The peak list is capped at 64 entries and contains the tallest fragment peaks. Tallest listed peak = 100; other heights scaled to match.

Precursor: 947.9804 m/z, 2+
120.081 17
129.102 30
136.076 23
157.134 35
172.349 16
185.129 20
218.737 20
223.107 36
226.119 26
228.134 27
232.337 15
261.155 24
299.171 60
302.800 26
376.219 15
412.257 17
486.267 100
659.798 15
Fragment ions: 261.155: y2 +NK | 486.267: y4 +PQ | 185.129: b2 +AL | 299.171: b3 +N | 412.257: b4 +I | 129.102: y1-H2O | 157.134: a2 | 226.119: internal PQ | 228.134: internal LN | 120.081: imm(F) | 136.076: imm(Y)
Assignment: ALNIFSETYQELPQNK - highly likely
Modifications: none
Theoretical neutral mass: 1893.9472 Da
Precursor mass error: -0.5 ppm
Matched intensity: 73%
Source protein: Glucose-6-phosphate 1-dehydrogenase (zwf, B4EVU4)
Protein positions: 356-371
Neutral mass: 1893.946 Da
Termini: one end was not made by the enzyme
Order not fixed by the main ion series: A1-L2, F5-L12, P13-Q14, N15-K16

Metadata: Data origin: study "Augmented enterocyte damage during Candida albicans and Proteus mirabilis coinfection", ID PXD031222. Species in the dataset: Candida albicans and Proteus mirabilis HI4320. Conditions of this sample: strain: HI4320; medium: KBM cell culture medium; treatment: none (unconditioned medium); time: 5 h. The proteins were cleaved with trypsin. Acquired on Q Exactive HF.